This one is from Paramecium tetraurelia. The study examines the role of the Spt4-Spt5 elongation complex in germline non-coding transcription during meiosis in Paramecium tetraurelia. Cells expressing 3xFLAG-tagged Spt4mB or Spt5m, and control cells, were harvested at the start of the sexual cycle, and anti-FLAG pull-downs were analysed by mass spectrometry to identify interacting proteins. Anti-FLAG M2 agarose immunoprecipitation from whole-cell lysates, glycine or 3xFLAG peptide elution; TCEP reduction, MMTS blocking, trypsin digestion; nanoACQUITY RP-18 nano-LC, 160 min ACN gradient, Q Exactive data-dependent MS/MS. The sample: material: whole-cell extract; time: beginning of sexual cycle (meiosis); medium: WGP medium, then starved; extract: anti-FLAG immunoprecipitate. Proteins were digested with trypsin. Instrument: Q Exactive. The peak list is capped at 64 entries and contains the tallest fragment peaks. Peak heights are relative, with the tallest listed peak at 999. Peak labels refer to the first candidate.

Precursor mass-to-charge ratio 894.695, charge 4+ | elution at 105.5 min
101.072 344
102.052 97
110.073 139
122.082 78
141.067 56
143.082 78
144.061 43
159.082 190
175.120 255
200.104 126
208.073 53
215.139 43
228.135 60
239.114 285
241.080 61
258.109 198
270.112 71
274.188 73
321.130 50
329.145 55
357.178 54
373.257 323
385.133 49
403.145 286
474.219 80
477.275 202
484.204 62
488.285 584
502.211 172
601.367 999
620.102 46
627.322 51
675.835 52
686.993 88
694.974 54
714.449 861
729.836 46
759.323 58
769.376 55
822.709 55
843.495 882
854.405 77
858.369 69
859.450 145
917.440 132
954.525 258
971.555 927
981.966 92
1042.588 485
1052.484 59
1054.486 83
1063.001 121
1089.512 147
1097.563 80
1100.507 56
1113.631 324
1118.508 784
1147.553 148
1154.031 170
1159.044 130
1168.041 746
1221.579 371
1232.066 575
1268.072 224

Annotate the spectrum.
y1+ +R	175.120
y2+ +V	274.188
y3+ +V	373.257
y4+ +D	488.285
y5+ +I	601.367
y6+ +I	714.449
y7+ +E	843.495
y8+ +Q	971.555
y9+ +A	1042.588
y10+ +A	1113.631
b4+	403.145
b5+ +V	502.211
b7+ +QE	759.323
b8+ +V	858.369
b18++	1054.486
b19++ +Q	1118.508
b20++ +V	1168.041
b21++ +Q	1232.066
y8-NH3+	954.525
y8-H2O++	477.275
b2-H2O+	141.067
b3-H2O+	270.112
b4-H2O+	385.133
b5-H2O+	484.204
b20-H2O++	1159.044
a5+	474.219
int(AA)	143.082
int(QA)	200.104
int(VQ)	228.135
int(QE)	258.109
int(AQE)	329.145
int(VQE)	357.178
imm(Q)	101.072
imm(H)	110.073

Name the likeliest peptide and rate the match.
ASEDVQEVQQDKEQLHNEQVQAAQEIIDVVR
Estimated confidence: confident, 99%
Runners-up: -

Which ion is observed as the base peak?
It is y5+ at m/z 601.367: the last 5 residues (IDVVR), charge 1+.

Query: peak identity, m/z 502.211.
The ion at m/z 502.211 is b5+, corresponding to the first 5 residues (ASEDV), charge 1+.

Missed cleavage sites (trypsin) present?
The count is 1, after K12.

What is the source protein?
Probable threonine--tRNA ligase, cytoplasmic (GSPATT00017423001, A0DJ49), residues 585 to 615 (not unique: other genes encoding it, 1).